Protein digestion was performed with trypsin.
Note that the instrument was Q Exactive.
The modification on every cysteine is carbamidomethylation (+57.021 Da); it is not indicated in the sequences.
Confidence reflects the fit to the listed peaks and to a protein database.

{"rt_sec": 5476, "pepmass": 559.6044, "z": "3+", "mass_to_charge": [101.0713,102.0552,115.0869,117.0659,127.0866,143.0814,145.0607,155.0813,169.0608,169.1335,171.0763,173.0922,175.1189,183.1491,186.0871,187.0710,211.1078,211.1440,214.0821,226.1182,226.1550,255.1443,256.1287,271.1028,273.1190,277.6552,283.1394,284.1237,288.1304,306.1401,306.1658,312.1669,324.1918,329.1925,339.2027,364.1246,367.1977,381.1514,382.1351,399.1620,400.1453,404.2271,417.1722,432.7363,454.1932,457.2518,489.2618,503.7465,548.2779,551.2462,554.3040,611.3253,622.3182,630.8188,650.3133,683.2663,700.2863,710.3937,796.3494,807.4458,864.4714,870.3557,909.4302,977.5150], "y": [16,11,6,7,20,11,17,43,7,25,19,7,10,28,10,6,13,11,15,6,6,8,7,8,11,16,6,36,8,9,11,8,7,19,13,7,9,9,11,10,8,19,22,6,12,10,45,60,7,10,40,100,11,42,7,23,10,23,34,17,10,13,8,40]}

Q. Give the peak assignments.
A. y1 175.1189 | y3 329.1925 | y4 457.2518 | y5 554.3040 | y5++ 277.6552 | y6 611.3253 | y6++ 306.1658 | y7 710.3937 | y8 807.4458 | y8++ 404.2271 | y9 864.4714 | y9++ 432.7363 | y10 977.5150 | y10++ 489.2618 | y13++ 630.8188 | b2 145.0607 | b5 417.1722 | b8 700.2863 | b10 870.3557 | y2-NH3 255.1443 | y3-NH3 312.1669 | b3-H2O 214.0821 | b4-H2O 271.1028 | b5-H2O 399.1620 | b5-NH3 400.1453 | b8-NH3 683.2663 | a2 117.0659 | int PG-CO 127.0866 | int P[Oxidation]G-CO 143.0814 | int PG 155.0813 | int GE-H2O 169.0608 | int P[Oxidation]G 171.0763 | int GQ 186.0871 | int GE 187.0710 | int QP 226.1182 | int SGQ 273.1190 | int GQP 283.1394 | int PGE 284.1237 | int P[Oxidation]GPV 367.1977 | int PGEP[Oxidation]G 454.1932 | int PGEP[Oxidation]GP 551.2462 | Q immonium 101.0713 | E immonium 102.0552

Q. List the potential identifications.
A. GSSGQPGEP[Oxidation]GPVGPQGPR
Posterior probability: 90%

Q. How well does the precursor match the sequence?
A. Calc. m/z 559.6044, error 0.0 ppm.

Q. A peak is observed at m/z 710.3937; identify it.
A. For m/z 710.3937, the assignment is y7: the last 7 residues (VGPQGPR), charge 1+.